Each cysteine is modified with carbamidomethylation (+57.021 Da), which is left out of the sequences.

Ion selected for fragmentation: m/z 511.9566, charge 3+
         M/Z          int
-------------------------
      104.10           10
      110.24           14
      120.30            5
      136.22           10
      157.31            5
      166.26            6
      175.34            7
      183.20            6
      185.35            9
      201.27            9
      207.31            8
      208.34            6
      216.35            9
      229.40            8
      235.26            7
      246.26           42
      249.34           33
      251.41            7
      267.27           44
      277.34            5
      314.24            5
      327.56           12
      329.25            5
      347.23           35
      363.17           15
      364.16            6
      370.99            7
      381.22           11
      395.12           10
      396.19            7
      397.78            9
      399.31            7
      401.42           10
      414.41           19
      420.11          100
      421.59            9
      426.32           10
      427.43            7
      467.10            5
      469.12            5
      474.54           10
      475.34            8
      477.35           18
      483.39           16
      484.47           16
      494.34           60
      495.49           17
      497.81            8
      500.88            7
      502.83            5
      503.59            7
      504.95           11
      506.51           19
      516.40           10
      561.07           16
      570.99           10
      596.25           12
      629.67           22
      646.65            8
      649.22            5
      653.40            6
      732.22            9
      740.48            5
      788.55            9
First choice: LYHLGIPSHDLLR
Confidence: 0.90
Not ruled out: LYHLGLPSHDLLR, 0.10
Mass alone cannot separate the I and L versions.
Modified residues: none
Elemental formula: C71H112N20O18
Calculated mass: 1532.8463 Da
Mass error: +1.1 ppm
Intensity explained: 31%
Stretches of unproven order: L4-P7, L11-R13
Ion assignments, taking the likeliest candidate: 110.24: immonium H, 136.22: immonium Y, 201.27: y(3)²⁺, 249.34: a(2), 277.34: b(2), 370.99: y(6)²⁺, 397.78: b(7)²⁺, 401.42: y(3), 420.11: y(11)³⁺, 474.54: y(12)³⁺, 516.40: y(4), 561.07: y(10)²⁺, 629.67: y(11)²⁺, 653.40: y(5), 740.48: y(6)

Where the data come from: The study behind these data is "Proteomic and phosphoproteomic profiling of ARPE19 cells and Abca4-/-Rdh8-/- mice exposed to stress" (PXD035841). Species listed for the study: Homo sapiens and Mus musculus. Retinas lysed in urea buffer, FASP trypsin digestion, C18 desalting; TiO2 phosphopeptide enrichment for phospho runs. Nano-LC on 50 cm PepMap C18, Orbitrap Fusion Lumos, data-dependent stepped HCD, label-free quantification. Protein cleavage by trypsin. Run on Orbitrap Fusion Lumos, fragmented with HCD. MS2 resolution: low (0.5 m/z tolerance).